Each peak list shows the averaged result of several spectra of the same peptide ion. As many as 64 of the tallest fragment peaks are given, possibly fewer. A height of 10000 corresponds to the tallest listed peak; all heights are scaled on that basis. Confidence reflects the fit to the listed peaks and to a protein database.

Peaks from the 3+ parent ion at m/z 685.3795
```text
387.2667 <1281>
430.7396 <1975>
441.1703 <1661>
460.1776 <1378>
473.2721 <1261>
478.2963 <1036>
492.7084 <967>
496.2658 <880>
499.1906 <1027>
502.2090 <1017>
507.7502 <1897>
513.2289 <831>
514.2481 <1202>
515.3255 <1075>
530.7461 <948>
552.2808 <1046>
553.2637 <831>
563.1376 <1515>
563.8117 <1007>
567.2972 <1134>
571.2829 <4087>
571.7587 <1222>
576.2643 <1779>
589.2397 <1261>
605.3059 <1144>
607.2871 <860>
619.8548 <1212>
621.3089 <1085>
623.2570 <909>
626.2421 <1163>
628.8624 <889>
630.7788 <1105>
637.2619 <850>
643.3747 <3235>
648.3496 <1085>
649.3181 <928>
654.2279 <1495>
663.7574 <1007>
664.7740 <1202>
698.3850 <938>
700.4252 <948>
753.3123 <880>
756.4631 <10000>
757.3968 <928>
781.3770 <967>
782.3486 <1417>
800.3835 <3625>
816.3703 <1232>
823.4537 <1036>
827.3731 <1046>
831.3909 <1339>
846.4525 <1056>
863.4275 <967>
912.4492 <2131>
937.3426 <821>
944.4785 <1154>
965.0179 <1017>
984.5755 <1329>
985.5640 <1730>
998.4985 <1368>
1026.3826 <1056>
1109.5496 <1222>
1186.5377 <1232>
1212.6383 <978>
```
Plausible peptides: {"QSNQLLDITGDILQQIVR": "high"}
Mods: none | Elemental formula: C88H152N26O30 | Monoisotopic mass: 2053.1168 Da | Share of listed intensity explained: 32% | Order not shown by the fragments: Q1-L5, L6-I8, T9-G10, D11-I12, I16-R18
Fragment matches: y3 387.2667 | b4-NH3 441.1703 | y4 515.3255 | b5-H2O 553.2637 | b5 571.2829 | y11-NH3²⁺ 619.8548 | y5 643.3747 | y6 756.4631 | b7-H2O 781.3770 | b7-NH3 782.3486 | b8 912.4492 | y8 984.5755

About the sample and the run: Sampled organism(s): Zea mays. Fragmentation = CID.